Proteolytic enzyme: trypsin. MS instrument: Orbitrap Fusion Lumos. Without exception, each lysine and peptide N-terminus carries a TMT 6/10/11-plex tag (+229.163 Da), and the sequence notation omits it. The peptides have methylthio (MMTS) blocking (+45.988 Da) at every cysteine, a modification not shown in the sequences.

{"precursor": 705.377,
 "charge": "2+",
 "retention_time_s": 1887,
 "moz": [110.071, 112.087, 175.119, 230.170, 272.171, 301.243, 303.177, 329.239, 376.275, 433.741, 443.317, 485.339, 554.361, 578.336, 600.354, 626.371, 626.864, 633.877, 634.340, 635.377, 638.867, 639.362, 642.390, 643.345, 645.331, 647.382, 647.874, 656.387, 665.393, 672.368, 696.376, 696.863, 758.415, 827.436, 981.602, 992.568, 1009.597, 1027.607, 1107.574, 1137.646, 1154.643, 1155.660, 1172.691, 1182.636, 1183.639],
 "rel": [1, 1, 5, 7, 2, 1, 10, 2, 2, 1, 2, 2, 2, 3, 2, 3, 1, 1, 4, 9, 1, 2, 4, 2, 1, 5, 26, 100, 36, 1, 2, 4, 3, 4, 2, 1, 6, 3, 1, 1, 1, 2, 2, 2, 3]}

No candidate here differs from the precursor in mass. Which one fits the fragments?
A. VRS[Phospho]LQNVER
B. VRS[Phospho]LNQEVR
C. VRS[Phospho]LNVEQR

C = VRS[Phospho]LNVEQR.

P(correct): 99%
Identified fragments:
- 175.119: y1
- 303.177: y2
- 645.331: y5
- 758.415: y6
- 329.239: b1
- 485.339: b2
- 1107.574: b7
- 827.436: y7-H3PO4
- 554.361: b3-H3PO4
- 1009.597: b7-H3PO4
- 301.243: a1
- 656.387: precursor-H3PO4(2+)
- 696.376: precursor-H2O(2+)
- 696.863: precursor-NH3(2+)
- 112.087: Imm-R-NH3
- 230.170: cleaved tag